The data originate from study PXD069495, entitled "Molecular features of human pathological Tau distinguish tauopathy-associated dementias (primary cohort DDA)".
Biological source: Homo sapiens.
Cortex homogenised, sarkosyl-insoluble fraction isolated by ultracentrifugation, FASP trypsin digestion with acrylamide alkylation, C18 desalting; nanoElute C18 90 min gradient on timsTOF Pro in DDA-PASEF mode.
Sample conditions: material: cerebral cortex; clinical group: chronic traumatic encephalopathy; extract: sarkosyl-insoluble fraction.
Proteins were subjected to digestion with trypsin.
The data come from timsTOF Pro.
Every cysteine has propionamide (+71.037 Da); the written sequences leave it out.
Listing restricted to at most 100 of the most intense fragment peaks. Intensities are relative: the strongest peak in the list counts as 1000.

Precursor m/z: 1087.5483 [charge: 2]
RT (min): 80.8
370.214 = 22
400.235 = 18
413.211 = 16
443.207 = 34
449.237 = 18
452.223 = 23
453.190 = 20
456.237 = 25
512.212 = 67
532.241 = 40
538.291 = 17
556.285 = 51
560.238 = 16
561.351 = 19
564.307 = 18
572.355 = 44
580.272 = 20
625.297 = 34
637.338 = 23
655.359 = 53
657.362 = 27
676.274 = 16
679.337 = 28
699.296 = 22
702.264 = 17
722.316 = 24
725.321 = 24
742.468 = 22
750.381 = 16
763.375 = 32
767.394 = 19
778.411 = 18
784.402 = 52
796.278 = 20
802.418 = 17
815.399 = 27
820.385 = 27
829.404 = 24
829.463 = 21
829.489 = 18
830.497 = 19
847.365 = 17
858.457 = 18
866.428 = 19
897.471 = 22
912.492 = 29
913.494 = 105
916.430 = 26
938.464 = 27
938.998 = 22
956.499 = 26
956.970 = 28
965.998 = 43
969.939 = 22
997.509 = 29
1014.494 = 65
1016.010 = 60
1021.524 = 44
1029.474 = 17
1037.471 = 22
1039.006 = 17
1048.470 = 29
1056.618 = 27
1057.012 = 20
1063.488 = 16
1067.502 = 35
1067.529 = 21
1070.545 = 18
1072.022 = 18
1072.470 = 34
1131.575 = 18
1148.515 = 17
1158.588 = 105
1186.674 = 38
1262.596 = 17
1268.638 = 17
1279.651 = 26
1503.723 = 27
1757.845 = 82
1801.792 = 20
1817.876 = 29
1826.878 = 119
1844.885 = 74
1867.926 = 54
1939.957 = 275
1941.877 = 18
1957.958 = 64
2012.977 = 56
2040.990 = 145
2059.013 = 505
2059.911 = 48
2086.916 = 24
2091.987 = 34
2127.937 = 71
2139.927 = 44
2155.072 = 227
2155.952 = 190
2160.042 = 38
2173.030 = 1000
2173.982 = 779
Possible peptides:
1. AGLGAWVEKPTEQDQFSLTP	0.99
Chemical formula: C98H148N24O32
Calculated monoisotopic mass: 2173.0691 Da
Precursor error: +5.9 ppm
Matched intensity: 27%
Bond coverage: 11 of 19
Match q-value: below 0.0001
Source protein: Double-stranded RNA-specific editase 1 (ADARB1, P78563)
Observed mass: 2173.082 Da
Residues whose order the peaks leave open: A1-G4, P10-Q15
Fragment ions: 564.307 is y5; 1262.596 is y11; 938.464 is y16++; 370.214 is b5; 556.285 is b6; 655.359 is b7; 784.402 is b8; 912.492 is b9; 1757.845 is b16; 1844.885 is b17; 1957.958 is b18; 2059.013 is b19; 1148.515 is y10-NH3; 1014.494 is y18-H2O++; 637.338 is b7-H2O; 1826.878 is b17-H2O; 1939.957 is b18-H2O; 2040.990 is b19-H2O; 449.237 is FSLT internal; 699.296 is PTEQDQ internal